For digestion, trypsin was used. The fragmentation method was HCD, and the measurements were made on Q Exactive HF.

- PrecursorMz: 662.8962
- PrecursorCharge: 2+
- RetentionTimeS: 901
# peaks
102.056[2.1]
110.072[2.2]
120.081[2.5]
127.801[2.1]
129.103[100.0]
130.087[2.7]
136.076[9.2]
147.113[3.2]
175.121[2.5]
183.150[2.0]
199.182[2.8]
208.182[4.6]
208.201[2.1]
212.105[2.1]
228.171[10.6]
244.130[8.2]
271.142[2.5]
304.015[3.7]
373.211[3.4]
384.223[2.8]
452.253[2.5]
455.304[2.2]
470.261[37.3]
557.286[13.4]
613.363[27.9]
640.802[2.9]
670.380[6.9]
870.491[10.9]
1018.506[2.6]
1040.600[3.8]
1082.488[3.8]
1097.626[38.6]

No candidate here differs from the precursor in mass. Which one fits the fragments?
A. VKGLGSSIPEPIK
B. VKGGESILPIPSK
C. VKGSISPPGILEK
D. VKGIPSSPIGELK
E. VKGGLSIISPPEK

The answer is E. b and y ions matched in the spectrum: 7 for A, 5 for B, 5 for C, 5 for D and 11 for E.

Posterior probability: 0.99
Fragment ions: [(129.103, "y1-18"), (1097.626, "y11"), (470.261, "y4"), (613.363, "y12^2"), (557.286, "y5"), (870.491, "y8"), (228.171, "b2"), (670.380, "y6"), (1040.600, "y10"), (373.211, "y3"), (147.113, "y1"), (130.087, "y1-17"), (452.253, "y4-18"), (455.304, "b5"), (102.056, "imm E")]